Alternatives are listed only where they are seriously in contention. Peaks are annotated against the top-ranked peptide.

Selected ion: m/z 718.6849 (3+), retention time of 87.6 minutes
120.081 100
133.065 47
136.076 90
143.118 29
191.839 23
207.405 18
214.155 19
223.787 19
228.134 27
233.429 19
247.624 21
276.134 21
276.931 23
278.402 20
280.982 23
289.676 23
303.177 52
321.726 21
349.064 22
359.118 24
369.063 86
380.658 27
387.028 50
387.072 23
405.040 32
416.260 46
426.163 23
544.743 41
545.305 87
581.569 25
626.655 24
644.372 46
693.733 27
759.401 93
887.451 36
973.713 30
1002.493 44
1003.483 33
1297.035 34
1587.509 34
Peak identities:
  303.177 y3
  416.260 y4
  545.305 y5
  644.372 y6
  759.401 y7
  887.451 y8
  1002.493 y9
  228.134 b3
  143.118 a2
  359.118 DQD internal
  426.163 YFD internal
  120.081 F immonium
  136.076 Y immonium
Candidates:
#1 VAGIGLDDTYFDQDVEIAGR (prob. 90%)
Monoisotopic mass: 2153.0277 Da | Cleavages seen: 8 of 19 | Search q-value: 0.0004 | Source protein: Peptidase S13 (THSYN_25675, A0A2K8UEH5) | Organism: Candidatus Thiodictyon | Measured neutral mass: 2153.033 Da

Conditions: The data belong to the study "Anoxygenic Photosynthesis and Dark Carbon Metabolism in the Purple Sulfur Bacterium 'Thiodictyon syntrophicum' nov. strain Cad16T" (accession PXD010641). This one is from Candidatus Thiodictyon syntrophicum str. Cad16. Recorded for this sample: strain: Cad16T; genome: GCA_002813775.1; material: cells from in situ dialysis bag culture; medium: autotrophic Pfennig's medium II; setting: Lake Cadagno chemocline, in situ. Peptides were produced with trypsin as the protease. Note that the data were acquired on Q Exactive with HCD fragmentation.